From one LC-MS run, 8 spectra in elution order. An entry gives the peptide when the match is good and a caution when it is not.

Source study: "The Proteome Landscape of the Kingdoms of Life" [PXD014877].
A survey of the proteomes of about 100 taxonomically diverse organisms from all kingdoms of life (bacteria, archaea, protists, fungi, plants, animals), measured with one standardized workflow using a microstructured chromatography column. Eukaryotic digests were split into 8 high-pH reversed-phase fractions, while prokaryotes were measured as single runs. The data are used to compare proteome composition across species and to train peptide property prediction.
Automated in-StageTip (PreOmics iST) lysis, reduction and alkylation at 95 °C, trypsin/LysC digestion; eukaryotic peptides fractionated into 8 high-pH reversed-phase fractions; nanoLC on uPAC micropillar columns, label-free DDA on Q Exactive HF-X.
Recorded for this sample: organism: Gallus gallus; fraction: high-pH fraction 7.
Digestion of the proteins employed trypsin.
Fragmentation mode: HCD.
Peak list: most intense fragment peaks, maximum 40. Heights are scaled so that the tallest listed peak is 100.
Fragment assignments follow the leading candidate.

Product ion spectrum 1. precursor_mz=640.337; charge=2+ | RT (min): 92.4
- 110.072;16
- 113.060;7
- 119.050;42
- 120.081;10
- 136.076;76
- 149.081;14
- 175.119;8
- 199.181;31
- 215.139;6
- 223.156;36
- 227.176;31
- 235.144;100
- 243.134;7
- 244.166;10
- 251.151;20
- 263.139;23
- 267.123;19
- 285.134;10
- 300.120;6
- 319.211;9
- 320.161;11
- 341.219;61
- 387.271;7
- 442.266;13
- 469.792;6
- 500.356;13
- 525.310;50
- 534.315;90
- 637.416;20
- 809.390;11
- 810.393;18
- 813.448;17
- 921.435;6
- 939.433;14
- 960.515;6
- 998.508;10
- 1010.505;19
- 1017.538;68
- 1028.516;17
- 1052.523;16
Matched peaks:
244.166	y(2)
341.219	y(3)
442.266	y(4)
813.448	y(8)
960.515	y(9)
1017.538	y(10)
263.139	b(2)
320.161	b(3)
235.144	a(2)
120.081	Imm-F
136.076	Imm-Y
ID: YVGFGNTVTPPK (0.99)
Modifications: none; Calculated monoisotopic mass: 1278.6608 Da; Intensity explained: 41%; Observed mass: 1278.659 Da

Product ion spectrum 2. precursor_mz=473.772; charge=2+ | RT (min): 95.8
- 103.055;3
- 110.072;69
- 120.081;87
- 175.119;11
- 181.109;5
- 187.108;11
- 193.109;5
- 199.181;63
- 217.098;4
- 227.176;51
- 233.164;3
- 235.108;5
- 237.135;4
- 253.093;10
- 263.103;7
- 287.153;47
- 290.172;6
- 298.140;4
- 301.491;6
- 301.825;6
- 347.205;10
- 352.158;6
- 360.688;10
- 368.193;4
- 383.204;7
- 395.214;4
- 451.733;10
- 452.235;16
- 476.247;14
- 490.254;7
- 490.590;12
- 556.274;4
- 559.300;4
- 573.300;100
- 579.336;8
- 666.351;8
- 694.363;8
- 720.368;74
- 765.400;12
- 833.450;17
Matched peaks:
175.119	y(1)
347.205	y(3)
476.247	y(4)
573.300	y(5)
287.153	y(5)²⁺
720.368	y(6)
360.688	y(6)²⁺
833.450	y(7)
227.176	b(2)
556.274	y(5)-NH3
199.181	a(2)
298.140	int(PEA)
120.081	Imm-F
ID: ILFPEATR (0.99)
Modifications: none; Calculated monoisotopic mass: 945.5284 Da; Intensity explained: 66%; Species: Gallus gallus; Observed mass: 945.529 Da

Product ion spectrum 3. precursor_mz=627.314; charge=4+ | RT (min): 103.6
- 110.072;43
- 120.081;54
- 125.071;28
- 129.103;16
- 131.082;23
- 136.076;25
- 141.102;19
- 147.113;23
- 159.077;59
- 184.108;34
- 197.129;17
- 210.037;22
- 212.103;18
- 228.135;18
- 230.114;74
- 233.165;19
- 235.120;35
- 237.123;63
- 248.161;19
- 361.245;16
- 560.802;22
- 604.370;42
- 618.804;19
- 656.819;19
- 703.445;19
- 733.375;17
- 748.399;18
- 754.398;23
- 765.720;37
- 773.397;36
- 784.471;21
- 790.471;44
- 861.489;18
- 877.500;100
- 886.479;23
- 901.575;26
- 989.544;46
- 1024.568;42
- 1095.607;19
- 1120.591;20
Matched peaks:
773.397	y(6)
886.479	y(7)
1120.591	y(9)
560.802	y(9)²⁺
754.398	y(12)²⁺
733.375	y(18)³⁺
765.720	y(19)³⁺
212.103	b(2)
184.108	a(2)
110.072	Imm-H
120.081	Imm-F
136.076	Imm-Y
ID: NPPANYDQVHLHPHLFPEQPR (0.90)
Modifications: none; Calculated monoisotopic mass: 2505.2302 Da; Intensity explained: 29%; Species: Gallus gallus; Observed mass: 2505.227 Da

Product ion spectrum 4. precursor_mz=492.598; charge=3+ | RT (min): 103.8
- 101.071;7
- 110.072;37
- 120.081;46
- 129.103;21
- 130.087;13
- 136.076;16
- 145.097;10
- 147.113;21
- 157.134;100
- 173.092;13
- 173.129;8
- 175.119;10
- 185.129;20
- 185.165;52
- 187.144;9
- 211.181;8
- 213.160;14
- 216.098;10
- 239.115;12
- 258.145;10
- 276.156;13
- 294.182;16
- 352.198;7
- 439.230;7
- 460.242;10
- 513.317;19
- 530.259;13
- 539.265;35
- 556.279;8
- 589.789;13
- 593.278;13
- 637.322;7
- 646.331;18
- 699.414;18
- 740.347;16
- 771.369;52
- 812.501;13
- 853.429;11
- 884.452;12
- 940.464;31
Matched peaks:
147.113	y(1)
276.156	y(2)
593.278	y(5)
740.347	y(6)
853.429	y(7)
940.464	y(8)
539.265	y(9)²⁺
589.789	y(10)²⁺
646.331	y(11)²⁺
185.129	b(2)
129.103	y(1)-H2O
130.087	y(1)-NH3
258.145	y(2)-H2O
530.259	y(9)-H2O²⁺
637.322	y(11)-H2O²⁺
157.134	a(2)
239.115	int(TH)
352.198	int(LTH)
439.230	int(LTHS)
110.072	Imm-H
120.081	Imm-F
ID: AILTHSLFSTEEK (0.99)
Modifications: none; Calculated monoisotopic mass: 1474.7668 Da; Intensity explained: 60%; Observed mass: 1474.772 Da

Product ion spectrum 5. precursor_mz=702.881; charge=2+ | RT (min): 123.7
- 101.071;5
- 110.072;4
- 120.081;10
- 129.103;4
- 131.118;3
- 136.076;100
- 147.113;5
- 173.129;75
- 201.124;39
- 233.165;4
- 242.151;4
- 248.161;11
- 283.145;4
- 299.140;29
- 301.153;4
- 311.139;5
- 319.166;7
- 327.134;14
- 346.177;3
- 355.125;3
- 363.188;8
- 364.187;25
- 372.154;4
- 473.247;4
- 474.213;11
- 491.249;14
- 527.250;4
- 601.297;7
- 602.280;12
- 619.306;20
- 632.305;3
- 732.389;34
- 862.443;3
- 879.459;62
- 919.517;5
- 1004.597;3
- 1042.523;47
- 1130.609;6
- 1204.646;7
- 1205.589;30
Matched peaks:
147.113	y(1)
919.517	y(9)
1204.646	y(12)
201.124	b(2)
129.103	y(1)-H2O
1130.609	y(11)-NH3
173.129	a(2)
ID: TVGDLSALTASEIK (0.60)
Observed mass: 1403.747 Da
Another precursor seems to contribute: SLYYFIQQDTK, charge 2, m/z 703.35; its peaks: y(2) 248.161, y(3) 363.188, b(3) 364.187, y(4) 491.249, b(4) 527.250, y(5) 619.306, y(6) 732.389, y(7) 879.459, y(8) 1042.523, y(9) 1205.589

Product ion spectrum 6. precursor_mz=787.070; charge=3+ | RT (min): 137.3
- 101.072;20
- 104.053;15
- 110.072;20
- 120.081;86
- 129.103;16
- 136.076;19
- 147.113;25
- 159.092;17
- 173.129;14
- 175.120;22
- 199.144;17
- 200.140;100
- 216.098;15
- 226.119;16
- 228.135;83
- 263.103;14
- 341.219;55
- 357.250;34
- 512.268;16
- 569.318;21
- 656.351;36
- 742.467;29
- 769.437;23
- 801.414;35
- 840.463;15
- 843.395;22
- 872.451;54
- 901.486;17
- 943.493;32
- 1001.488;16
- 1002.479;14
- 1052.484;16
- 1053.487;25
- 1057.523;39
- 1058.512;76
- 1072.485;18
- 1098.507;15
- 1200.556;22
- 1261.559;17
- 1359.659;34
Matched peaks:
147.113	y(1)
357.250	y(3)
801.414	y(7)
872.451	y(8)
943.493	y(9)
1057.523	y(10)
1359.659	y(13)
228.135	b(2)
341.219	b(3)
901.486	b(8)
129.103	y(1)-H2O
843.395	y(16)-H2O²⁺
1001.488	y(19)-NH3²⁺
200.140	a(2)
216.098	int(TN)
101.072	Imm-Q
104.053	Imm-M
ID: NILITTNMVSSQNAANESNPLK (0.90)
Modifications: none; Calculated monoisotopic mass: 2358.1849 Da; Intensity explained: 52%; Species: Gallus gallus; Observed mass: 2358.188 Da

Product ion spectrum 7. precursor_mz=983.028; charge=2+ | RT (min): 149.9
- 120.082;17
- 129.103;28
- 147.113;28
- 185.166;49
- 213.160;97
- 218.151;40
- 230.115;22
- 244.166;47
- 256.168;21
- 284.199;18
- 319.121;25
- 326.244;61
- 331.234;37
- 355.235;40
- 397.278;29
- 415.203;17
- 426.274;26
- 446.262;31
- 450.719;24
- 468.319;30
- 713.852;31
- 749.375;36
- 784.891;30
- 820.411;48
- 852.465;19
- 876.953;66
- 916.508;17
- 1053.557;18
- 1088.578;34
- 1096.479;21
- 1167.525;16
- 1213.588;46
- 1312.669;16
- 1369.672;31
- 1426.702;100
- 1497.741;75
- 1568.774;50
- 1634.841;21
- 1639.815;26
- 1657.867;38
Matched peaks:
147.113	y(1)
218.151	y(2)
331.234	y(3)
446.262	y(4)
916.508	y(8)
1053.557	y(9)
1213.588	y(10)
1312.669	y(11)
1369.672	y(12)
1426.702	y(13)
713.852	y(13)²⁺
1497.741	y(14)
749.375	y(14)²⁺
1568.774	y(15)
784.891	y(15)²⁺
1639.815	y(16)
820.411	y(16)²⁺
876.953	y(17)²⁺
213.160	b(2)
326.244	b(3)
397.278	b(4)
468.319	b(5)
1634.841	b(16)
129.103	y(1)-H2O
185.166	a(2)
256.168	int(LAA)
284.199	int(VLA)
355.235	int(VLAA)
ID: IVLAAAGGVC(cam)HDELLDLAK (0.99)
Modifications: carbamidomethylation on C10; Calculated monoisotopic mass: 1964.0401 Da; Intensity explained: 79%; Species: Gallus gallus; Observed mass: 1964.041 Da

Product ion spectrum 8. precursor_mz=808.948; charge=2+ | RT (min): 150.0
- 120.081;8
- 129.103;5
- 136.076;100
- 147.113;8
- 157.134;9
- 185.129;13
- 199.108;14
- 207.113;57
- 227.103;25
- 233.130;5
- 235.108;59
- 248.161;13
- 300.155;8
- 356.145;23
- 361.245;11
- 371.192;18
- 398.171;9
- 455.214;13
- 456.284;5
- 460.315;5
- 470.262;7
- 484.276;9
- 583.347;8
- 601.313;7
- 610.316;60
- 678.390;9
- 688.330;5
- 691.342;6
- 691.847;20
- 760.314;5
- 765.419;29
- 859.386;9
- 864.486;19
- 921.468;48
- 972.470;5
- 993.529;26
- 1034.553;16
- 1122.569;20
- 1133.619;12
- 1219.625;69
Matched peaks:
147.113	y(1)
921.468	y(8)
1034.553	y(9)
1133.619	y(10)
185.129	b(2)
371.192	b(4)
484.276	b(5)
583.347	b(6)
129.103	y(1)-H2O
157.134	a(2)
456.284	a(5)
300.155	int(LAD)
688.330	int(PQEYGI)
136.076	Imm-Y
ID: ALADIVIPQEYGISK (0.90)
Modifications: none; Calculated monoisotopic mass: 1615.8821 Da; Intensity explained: 33%; Species: Gallus gallus; Observed mass: 1615.881 Da
Another precursor seems to contribute: SFYPEEVSSMVLTK, charge 2, m/z 808.90; its peaks: b(2) 235.108, y(2) 248.161, y(3) 361.245, b(3) 398.171, y(4) 460.315, y(6) 678.390, y(7) 765.419, y(8) 864.486, y(9) 993.529, y(10) 1122.569, y(11) 1219.625